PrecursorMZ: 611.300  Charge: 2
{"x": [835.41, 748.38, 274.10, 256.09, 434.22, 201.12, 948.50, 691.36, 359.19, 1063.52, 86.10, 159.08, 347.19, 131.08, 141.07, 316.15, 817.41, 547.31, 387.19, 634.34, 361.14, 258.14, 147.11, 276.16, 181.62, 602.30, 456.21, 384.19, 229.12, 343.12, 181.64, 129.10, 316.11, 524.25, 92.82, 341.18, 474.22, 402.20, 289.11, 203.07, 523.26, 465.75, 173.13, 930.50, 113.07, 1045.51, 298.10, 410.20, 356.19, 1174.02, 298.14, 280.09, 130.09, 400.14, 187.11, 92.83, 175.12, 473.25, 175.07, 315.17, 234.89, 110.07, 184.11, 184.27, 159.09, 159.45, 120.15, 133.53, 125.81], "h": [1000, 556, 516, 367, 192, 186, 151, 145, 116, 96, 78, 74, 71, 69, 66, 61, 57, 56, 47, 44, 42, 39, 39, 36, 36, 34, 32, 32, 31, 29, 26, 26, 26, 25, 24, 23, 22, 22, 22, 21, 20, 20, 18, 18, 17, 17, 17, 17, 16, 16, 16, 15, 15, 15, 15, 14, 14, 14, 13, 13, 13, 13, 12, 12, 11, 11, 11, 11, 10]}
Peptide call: ASDLSGGSISAEK, 0.99
Chemical formula: C49H84N14O22; Explained intensity: 88%; Bonds covered: 11 of 12; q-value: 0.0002; Measured neutral mass: 1220.585 Da; Residues the ladder does not order: A1-S2
Peak identities: 86.10 -> Imm-L/I; 129.10 -> y1-H2O; 130.09 -> y1-NH3; 131.08 -> a2; 141.07 -> b2-H2O; 147.11 -> y1; 159.08 -> b2; 173.13 -> int(LS-CO); 175.07 -> int(SD-CO); 201.12 -> int(LS); 203.07 -> int(SD); 229.12 -> int(DL); 256.09 -> b3-H2O; 258.14 -> y2-H2O; 274.10 -> b3; 276.16 -> y2; 289.11 -> int(SGGS); 298.14 -> int(SDL-H2O); 316.15 -> int(SDL); 347.19 -> y3; 359.19 -> a4; 387.19 -> b4; 434.22 -> y4; 456.21 -> b5-H2O; 465.75 -> y10-H2O(2+); 474.22 -> b5; 523.26 -> y11-H2O(2+); 547.31 -> y5; 602.30 -> precursor-H2O(2+); 634.34 -> y6; 691.36 -> y7; 748.38 -> y8; 817.41 -> y9-H2O; 835.41 -> y9; 948.50 -> y10; 1045.51 -> y11-H2O; 1063.52 -> y11

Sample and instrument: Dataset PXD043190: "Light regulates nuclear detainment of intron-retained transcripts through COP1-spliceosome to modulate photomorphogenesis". The sample analysed here came from Arabidopsis thaliana. The peptides come from proteins digested with trypsin. Acquisition: HCD on Orbitrap Fusion.